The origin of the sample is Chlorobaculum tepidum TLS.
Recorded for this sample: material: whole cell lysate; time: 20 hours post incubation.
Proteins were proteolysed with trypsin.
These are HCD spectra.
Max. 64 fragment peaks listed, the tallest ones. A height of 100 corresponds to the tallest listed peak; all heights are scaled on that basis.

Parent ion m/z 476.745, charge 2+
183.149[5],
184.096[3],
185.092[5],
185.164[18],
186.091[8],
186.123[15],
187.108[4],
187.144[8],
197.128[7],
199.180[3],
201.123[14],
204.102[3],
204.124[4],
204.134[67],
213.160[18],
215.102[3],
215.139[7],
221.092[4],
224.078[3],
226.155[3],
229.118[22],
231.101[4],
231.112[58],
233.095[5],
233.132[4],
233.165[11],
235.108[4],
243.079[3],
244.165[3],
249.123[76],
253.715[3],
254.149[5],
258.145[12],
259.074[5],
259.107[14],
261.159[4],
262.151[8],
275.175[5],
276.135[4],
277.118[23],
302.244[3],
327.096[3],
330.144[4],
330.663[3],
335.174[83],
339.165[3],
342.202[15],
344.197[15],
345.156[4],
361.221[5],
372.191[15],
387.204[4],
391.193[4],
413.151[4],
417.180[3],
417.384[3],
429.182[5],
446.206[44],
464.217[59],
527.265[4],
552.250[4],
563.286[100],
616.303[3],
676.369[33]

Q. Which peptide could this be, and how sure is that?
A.
- EFIVEMGK, 99%

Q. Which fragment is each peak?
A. y5 563.286 | y3 335.174 | a2 249.123 | y2 204.134 | y4 464.217 | y4-H2O 446.206 | y6 676.369 | b2 277.118 | int. VE 229.118 | int. IV 213.160 | int. IV-CO 185.164 | y2-H2O 186.123 | b3-H2O 372.191 | int. IVE 342.202 | int. VE-CO 201.123 | b2-H2O 259.107 | int. FI-CO 233.165 | y2-NH3 187.108 | int. FI 261.159 | int. VEMG 417.180

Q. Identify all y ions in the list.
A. y2, y3, y4, y5 and y6.

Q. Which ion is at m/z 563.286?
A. At m/z 563.286 the ion is y5, which denotes the last 5 residues (VEMGK), charge 1+.

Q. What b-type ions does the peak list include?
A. b2.

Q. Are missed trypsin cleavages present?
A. There are none.